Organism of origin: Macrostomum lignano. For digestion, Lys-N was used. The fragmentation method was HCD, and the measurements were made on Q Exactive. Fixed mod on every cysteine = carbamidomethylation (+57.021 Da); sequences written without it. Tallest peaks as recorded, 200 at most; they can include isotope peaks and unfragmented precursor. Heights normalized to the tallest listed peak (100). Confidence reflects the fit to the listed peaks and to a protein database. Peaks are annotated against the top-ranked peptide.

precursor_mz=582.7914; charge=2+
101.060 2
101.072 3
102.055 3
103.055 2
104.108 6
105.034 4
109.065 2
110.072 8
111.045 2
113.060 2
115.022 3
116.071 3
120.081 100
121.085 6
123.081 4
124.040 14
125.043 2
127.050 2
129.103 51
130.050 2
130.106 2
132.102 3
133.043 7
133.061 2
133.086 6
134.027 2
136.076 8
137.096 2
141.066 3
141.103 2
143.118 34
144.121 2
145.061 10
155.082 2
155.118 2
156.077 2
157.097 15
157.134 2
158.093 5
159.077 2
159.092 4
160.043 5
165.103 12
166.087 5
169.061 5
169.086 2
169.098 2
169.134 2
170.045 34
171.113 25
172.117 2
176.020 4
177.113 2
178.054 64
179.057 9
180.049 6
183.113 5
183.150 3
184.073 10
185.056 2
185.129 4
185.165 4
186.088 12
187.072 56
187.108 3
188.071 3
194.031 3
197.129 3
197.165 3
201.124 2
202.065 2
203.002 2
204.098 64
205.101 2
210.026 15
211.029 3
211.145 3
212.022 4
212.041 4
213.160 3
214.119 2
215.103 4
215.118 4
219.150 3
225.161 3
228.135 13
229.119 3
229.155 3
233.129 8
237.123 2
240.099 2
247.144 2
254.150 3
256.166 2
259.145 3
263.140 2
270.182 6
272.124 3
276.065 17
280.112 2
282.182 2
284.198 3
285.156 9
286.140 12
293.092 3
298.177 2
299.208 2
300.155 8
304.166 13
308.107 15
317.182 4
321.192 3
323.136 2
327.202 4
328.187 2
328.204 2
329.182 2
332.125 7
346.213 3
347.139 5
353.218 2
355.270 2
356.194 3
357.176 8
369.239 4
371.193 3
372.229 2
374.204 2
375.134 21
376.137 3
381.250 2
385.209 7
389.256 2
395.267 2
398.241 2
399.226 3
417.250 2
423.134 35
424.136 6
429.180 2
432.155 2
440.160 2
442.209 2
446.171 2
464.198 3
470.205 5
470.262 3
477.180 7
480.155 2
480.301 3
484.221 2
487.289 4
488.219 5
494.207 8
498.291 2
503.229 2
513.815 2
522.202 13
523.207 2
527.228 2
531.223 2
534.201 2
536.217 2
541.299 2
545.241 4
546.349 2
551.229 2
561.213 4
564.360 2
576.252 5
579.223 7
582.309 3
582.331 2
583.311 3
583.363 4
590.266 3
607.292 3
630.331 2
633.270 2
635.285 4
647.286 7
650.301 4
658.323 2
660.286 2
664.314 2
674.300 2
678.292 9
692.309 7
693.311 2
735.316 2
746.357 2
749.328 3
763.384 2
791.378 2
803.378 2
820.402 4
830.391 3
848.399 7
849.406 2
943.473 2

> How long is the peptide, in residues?
Its length is 11 residues.

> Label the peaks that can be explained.
204.10 -> y2 +NA, 317.18 -> y3 +L, 374.20 -> y4 +G, 487.29 -> y5 +L, 157.10 -> b2 +GV, 304.17 -> b3 +F, 464.20 -> b4 +C, 579.22 -> b5 +D, 678.29 -> b6 +V, 791.38 -> b7 +L, 848.40 -> b8 +G, 186.09 -> y2-18, 187.07 -> y2-17, 300.16 -> y3-17, 356.19 -> y4-18, 357.18 -> y4-17, 470.26 -> y5-17, 561.21 -> b5-18, 660.29 -> b6-18, 830.39 -> b8-18, 943.47 -> b9-18, 129.10 -> a2, 551.23 -> a5, 650.30 -> a6, 763.38 -> a7, 820.40 -> a8, 270.18 -> VLG internal, 284.20 -> LGL internal, 285.16 -> GLN internal, 328.19 -> DVL internal, 375.13 -> CDV internal, 385.21 -> DVLG internal, 398.24 -> LGLN internal, 423.13 -> FCD internal, 488.22 -> CDVL internal, 522.20 -> VFCD internal, 120.08 -> F immonium, 133.04 -> C(cam) immonium, 121.09 -> F immonium isotope, 130.11 -> a2 isotope, 205.10 -> y2 isotope, 376.14 -> CDV internal isotope, 424.14 -> FCD internal isotope, 523.21 -> VFCD internal isotope, 849.41 -> b8 isotope

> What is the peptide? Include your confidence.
{"GVFCDVLGLNA": 0.99}

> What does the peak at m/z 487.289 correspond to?
The ion y5 gives the peak at m/z 487.289; it corresponds to the last 5 residues (LGLNA), charge 1+.

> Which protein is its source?
EF-hand domain-containing protein (A0A1I8GCD0), residues 56 to 66.

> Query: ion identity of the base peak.
m/z 120.081 is identified as F immonium, representing the immonium ion of phenylalanine.

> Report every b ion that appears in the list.
b2, b3, b4, b5, b6, b7 and b8.